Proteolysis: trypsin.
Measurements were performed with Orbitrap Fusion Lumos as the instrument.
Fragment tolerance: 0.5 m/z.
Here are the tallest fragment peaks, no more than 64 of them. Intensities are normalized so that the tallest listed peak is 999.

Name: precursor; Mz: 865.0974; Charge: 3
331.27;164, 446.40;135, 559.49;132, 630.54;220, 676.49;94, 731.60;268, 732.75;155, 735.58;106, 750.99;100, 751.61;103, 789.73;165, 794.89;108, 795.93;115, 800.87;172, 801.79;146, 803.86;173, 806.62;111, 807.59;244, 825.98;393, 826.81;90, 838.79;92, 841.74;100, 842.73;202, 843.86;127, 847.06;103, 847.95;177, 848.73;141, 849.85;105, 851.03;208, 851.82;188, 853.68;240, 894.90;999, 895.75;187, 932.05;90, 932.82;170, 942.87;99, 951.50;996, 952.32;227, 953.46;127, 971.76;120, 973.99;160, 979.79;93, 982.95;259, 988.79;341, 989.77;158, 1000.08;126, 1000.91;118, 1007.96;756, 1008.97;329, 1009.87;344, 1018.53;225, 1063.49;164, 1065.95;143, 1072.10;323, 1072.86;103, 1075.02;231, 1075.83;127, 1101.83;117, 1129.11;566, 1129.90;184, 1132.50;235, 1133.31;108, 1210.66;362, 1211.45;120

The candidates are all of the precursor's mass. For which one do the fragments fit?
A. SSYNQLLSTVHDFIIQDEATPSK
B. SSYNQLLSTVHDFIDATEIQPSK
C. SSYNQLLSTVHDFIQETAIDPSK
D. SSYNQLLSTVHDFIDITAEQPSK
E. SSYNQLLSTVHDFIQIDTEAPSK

Candidate C, SSYNQLLSTVHDFIQETAIDPSK. Matched b and y fragment ions: 11 for A, 11 for B, 18 for C, 11 for D and 11 for E.

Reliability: confident, 99%
Peak annotations: 331.27 y3; 446.40 y4; 559.49 y5; 630.54 y6; 676.49 b6-NH3; 731.60 y7; 732.75 y7 M+1; 750.99 y13(2+); 800.87 y14(2+); 803.86 b14(2+); 806.62 b7; 851.03 y15(2+); 894.90 y16(2+); 932.05 b16(2+); 982.95 b17(2+); 988.79 y9; 989.77 y9 M+1; 1007.96 y18(2+); 1075.02 b19(2+); 1101.83 y10; 1132.50 b20(2+)